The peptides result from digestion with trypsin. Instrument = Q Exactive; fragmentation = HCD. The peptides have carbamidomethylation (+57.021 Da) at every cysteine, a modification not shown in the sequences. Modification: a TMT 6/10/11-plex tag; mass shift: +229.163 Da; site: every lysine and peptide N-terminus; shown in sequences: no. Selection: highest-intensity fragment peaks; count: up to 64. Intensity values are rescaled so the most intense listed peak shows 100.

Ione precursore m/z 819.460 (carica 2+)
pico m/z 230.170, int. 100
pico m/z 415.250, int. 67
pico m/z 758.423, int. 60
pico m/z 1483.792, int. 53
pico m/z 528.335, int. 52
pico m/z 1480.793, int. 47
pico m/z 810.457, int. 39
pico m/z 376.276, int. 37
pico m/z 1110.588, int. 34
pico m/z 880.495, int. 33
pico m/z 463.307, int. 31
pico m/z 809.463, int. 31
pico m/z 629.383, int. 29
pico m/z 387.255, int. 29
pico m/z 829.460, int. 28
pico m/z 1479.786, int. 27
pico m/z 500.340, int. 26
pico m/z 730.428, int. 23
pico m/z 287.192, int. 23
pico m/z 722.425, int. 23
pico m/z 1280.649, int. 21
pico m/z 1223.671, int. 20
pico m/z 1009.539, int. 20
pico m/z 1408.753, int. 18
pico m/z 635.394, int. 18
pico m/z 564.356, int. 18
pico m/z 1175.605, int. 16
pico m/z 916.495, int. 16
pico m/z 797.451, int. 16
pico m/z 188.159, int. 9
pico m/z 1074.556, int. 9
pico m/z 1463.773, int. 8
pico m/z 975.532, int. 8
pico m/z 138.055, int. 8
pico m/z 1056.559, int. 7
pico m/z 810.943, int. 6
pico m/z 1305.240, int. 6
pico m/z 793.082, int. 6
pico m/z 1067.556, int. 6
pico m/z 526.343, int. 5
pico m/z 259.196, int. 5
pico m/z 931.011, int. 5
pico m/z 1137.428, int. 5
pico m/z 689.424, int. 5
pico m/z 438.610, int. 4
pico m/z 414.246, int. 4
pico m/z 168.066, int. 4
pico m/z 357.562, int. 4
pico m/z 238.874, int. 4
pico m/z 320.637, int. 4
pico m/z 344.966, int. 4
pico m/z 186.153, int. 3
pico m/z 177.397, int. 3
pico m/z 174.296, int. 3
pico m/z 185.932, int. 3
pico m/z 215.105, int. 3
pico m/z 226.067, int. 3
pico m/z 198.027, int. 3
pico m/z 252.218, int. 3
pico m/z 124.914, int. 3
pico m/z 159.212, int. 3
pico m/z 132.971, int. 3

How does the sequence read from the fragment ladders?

At charge 2+, a precursor m/z of 819.460 gives a neutral mass of 1636.905 Da.

Stepping through the y ions from the C-terminus, beginning from water plus a proton (19.018):
y1 376.276: +357.258 = K(+229.16)
y2 463.307: +87.031 = S
y3 564.356: +101.049 = T
y4 635.394: +71.038 = A
y5 722.425: +87.031 = S
y6 809.463: +87.038 = S
y7 880.495: +71.032 = A
y8 1009.539: +129.044 = E
y9 1110.588: +101.049 = T
y10 1223.671: +113.083 = L/I
What is left from the last y ion to MH+: 414.24 = a gap (could be A + N, or G + Q, after taking off the terminal +229.16, in either order)

b ladder, read from the N-terminal end, beginning with a proton (1.007):
b1 287.192: +286.185 = G with the terminal +229.16
b2 415.250: +128.058 = Q
b3 528.335: +113.085 = L/I
b4 629.383: +101.048 = T
b5 758.423: +129.040 = E
b6 829.460: +71.037 = A
b7 916.495: +87.035 = S
b9 1074.556: +158.061 = a gap (could be A + S, or G + T, in either order)
b10 1175.605: +101.049 = T
The last b ion falls 444.30 short of MH+ minus water, which corresponds to a gap (could be K(+229.16) + S, in either order)

So the match is GQLTEASSATSK, and its mass works out to 1636.904 Da. Caveat: nothing in these steps tells L from I.

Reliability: confident
Peak labels: 230.170 (tag ion) | 259.196 (a1) | 287.192 (b1) | 376.276 (y1) | 387.255 (a2) | 415.250 (b2) | 463.307 (y2) | 500.340 (a3) | 528.335 (b3) | 564.356 (y3) | 629.383 (b4) | 635.394 (y4) | 722.425 (y5) | 730.428 (a5) | 758.423 (b5) | 809.463 (y6) | 810.457 (precursor-H2O++) | 810.943 (precursor-NH3++) | 829.460 (b6) | 880.495 (y7) | 916.495 (b7) | 1009.539 (y8) | 1056.559 (b9-H2O) | 1074.556 (b9) | 1110.588 (y9) | 1175.605 (b10) | 1223.671 (y10)